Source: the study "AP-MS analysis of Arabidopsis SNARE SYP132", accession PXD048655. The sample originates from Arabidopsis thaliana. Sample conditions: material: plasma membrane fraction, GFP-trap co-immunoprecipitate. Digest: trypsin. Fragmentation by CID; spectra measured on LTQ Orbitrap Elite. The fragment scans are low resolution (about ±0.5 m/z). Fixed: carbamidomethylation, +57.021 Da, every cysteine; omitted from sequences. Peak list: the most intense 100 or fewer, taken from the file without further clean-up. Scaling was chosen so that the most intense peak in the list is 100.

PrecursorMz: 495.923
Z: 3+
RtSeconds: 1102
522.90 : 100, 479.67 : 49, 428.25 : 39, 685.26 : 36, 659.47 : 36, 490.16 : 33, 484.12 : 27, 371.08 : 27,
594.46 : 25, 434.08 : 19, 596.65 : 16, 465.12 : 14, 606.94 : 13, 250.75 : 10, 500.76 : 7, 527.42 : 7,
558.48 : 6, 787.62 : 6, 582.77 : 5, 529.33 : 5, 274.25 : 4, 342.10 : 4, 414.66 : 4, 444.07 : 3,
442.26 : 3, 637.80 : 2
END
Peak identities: 250.75 is y4 2+, 787.62 is y7, 444.07 is y8 2+, 479.67 is y9 2+, 522.90 is y10 2+, 558.48 is y11 2+, 659.47 is y13 2+, 442.26 is b5, 529.33 is b6, 606.94 is y12-H2O 2+, 490.16 is precursor-H2O 3+
Possible identities: {"[Gln->pyro-Glu]-QGSDASAVATDKKPK": "high"}
Modified residues: cyclisation to pyroglutamate on the N-terminus; Matched intensity: 53%; Bond coverage: 7 of 14; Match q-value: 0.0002; Precursor neutral mass: 1484.747 Da